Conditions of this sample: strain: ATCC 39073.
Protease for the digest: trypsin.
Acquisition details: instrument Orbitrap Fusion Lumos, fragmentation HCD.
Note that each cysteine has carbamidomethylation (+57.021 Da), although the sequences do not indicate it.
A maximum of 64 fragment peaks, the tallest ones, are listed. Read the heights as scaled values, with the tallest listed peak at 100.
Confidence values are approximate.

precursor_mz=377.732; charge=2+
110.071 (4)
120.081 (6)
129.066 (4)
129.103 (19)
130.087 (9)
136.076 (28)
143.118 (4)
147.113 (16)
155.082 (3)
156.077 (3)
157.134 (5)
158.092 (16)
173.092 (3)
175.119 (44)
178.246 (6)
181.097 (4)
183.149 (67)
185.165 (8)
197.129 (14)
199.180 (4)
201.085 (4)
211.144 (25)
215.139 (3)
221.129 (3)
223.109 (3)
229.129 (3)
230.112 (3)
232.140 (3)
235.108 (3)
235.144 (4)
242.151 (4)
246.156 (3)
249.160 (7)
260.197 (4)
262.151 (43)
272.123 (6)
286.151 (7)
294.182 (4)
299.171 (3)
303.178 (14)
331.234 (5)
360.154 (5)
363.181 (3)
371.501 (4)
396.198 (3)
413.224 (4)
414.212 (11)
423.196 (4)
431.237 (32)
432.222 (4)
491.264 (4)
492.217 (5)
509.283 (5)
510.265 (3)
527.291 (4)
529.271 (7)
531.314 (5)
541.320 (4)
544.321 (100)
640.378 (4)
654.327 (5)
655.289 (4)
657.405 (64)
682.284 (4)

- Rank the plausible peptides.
  PLLQGAR - 99%

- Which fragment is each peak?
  {"y1": 175.119, "y2": 246.156, "y3": 303.178, "y4": 431.237, "y5": 544.321, "y6": 657.405, "b2": 211.144, "y1-NH3": 158.092, "y2-NH3": 229.129, "y3-NH3": 286.151, "y4-H2O": 413.224, "y4-NH3": 414.212, "y5-NH3": 527.291, "y6-NH3": 640.378, "a2": 183.149, "int. GA": 129.066, "int. LQ": 242.151, "int. LQG": 299.171}

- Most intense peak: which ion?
  You are looking at y5 at m/z 544.321, which corresponds to the last 5 residues (LQGAR), charge 1+.

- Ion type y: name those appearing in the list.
  y1, y2, y3, y4, y5 and y6.

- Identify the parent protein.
  5-deoxyribose 1-phosphate isomerase (drdI, Q2RKL8), residues 195 to 201 (shared; other genes: 1).

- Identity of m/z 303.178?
  The peak at m/z 303.178 is assigned to y3, which represents the last 3 residues (GAR), charge 1+.